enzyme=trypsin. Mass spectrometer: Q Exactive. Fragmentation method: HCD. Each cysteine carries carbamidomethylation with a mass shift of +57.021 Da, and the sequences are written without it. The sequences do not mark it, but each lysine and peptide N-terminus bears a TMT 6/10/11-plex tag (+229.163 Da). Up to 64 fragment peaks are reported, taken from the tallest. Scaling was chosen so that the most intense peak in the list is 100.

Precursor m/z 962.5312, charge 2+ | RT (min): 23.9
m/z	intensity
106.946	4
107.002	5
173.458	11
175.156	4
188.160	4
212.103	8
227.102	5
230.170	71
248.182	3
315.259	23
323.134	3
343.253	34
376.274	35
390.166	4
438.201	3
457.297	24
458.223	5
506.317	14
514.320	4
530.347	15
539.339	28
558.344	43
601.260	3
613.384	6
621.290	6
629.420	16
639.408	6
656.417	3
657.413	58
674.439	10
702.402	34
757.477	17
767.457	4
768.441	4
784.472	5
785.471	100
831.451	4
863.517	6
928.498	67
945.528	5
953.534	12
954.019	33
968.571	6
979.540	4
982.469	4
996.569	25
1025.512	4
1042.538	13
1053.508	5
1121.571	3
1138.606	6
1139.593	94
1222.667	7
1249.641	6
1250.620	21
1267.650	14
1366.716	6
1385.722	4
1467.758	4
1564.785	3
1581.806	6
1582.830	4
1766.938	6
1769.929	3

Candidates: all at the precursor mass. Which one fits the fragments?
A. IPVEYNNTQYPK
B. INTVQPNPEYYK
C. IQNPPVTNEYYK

Answer: B, INTVQPNPEYYK. Matched b and y ions by option: 5 for A, 19 for B and 8 for C.

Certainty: very high, 99%
Matched peaks: y1+ 376.274, y2+ 539.339, y3+ 702.402, y4+ 831.451, y5+ 928.498, y6+ 1042.538, y7+ 1139.593, y8+ 1267.650, y9+ 1366.716, y10+ 1467.758, y11+ 1581.806, b1+ 343.253, b2+ 457.297, b3+ 558.344, b4+ 657.413, b5+ 785.471, b7+ 996.569, b9+ 1222.667, b10+ 1385.722, y6-NH3+ 1025.512, y7-H2O+ 1121.571, y8-H2O+ 1249.641, y8-NH3+ 1250.620, y11-NH3+ 1564.785, b4-H2O+ 639.408, b5-H2O+ 767.457, b5-NH3+ 768.441, b7-NH3+ 979.540, a1+ 315.259, a3+ 530.347, a4+ 629.420, a5+ 757.477, a7+ 968.571, precursor-H2O++ 953.534, precursor-NH3++ 954.019, internal PN 212.103, internal PE 227.102, internal PEY 390.166, internal PNPE 438.201, internal PNPEY 601.260, cleaved tag 230.170